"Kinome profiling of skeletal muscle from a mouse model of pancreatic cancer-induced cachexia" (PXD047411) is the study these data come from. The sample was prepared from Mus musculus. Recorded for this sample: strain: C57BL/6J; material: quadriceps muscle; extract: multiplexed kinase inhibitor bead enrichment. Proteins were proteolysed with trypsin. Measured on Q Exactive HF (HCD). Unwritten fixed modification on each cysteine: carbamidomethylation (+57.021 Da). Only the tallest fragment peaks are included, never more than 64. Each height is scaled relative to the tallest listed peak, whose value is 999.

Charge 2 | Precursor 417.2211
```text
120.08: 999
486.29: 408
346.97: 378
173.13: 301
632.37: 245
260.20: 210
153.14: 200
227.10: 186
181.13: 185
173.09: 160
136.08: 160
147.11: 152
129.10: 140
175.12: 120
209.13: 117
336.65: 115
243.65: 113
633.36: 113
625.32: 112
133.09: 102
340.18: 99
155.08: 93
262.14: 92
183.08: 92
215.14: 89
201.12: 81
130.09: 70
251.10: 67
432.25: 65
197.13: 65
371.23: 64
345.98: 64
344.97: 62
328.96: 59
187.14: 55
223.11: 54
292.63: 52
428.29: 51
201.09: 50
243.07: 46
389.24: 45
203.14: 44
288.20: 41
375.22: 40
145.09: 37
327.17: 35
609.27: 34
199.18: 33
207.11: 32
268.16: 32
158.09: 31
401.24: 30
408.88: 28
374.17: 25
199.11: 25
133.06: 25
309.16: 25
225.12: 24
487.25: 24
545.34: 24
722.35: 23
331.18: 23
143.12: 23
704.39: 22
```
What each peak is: 147.11: y1 | 260.20: y2 | 389.24: y3 | 486.29: y4 | 243.65: y4²⁺ | 633.36: y5 | 704.39: y6 | 201.09: b2 | 129.10: y1-H2O | 130.09: y1-NH3 | 371.23: y3-H2O | 183.08: b2-H2O | 173.09: a2 | 340.18: int(PEL) | 374.17: int(FPE) | 487.25: int(FPEL) | 120.08: Imm-F
Proposed peptide: EAFPELK
Conf.: 99%
Modifications: none
Chemical formula: C39H60N8O12
Share of listed intensity explained: 42%
Bonds covered: 6 of 6
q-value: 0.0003
Protein: Titin (Ttn, A2ASS6)
Organism: Mus musculus
Measured neutral mass: 832.428 Da